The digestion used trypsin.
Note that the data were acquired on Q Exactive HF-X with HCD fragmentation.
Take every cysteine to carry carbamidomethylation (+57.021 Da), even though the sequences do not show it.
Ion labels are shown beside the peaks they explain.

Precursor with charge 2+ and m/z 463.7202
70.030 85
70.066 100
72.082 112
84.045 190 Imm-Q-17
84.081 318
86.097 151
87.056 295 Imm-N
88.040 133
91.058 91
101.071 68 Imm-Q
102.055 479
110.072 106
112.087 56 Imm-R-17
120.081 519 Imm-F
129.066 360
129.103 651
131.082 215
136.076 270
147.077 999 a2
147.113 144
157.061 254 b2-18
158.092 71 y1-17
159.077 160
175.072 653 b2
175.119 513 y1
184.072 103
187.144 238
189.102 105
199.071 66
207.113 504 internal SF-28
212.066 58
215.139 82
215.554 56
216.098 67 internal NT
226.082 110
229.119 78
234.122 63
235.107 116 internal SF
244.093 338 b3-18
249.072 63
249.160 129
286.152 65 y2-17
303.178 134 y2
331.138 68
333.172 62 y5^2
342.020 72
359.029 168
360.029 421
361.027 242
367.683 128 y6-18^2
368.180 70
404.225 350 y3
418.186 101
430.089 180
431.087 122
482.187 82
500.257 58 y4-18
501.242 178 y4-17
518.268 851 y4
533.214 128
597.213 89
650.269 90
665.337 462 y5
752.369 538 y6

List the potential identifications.
* SSSFNTQR: almost certain

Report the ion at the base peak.
At m/z 147.077 the ion is a2, which denotes the first 2 residues (SS), charge 1+, minus CO.